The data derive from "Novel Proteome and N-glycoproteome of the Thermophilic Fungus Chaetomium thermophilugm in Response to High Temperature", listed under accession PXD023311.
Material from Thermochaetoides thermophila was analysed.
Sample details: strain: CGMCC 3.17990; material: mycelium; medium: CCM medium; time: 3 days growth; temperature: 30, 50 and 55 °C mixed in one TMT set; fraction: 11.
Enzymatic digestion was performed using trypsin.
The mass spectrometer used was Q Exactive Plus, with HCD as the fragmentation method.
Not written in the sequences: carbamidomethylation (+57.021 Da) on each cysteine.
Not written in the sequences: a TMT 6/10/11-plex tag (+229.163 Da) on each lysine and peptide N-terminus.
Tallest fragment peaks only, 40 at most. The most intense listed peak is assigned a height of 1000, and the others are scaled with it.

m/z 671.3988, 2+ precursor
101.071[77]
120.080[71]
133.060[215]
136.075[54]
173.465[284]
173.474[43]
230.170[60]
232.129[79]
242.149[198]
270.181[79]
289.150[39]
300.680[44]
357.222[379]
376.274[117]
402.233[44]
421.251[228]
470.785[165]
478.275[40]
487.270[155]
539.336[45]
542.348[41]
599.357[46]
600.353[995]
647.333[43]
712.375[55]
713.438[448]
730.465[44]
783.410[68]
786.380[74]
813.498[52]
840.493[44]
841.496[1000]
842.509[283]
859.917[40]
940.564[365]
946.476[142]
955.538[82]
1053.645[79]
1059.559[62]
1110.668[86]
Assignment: DAAILQVLGVN 0.99
Chemical formula: C57[13C]4H105N14[15N]O18 | Precursor error: -2.7 ppm | Bond coverage: 8 of 10 | Neutral mass: 1340.783 Da
Annotation:
133.060: y1 +N
232.129: y2 +V
289.150: y3 +G
402.233: y4 +L
487.270: b3 +DAA
600.353: b4 +I
713.438: b5 +L
841.496: b6 +Q
940.564: b7 +V
1053.645: b8 +L
1110.668: b9 +G
813.498: a6
242.149: internal LQ
270.181: internal VLG
101.071: immonium Q
230.170: whole tag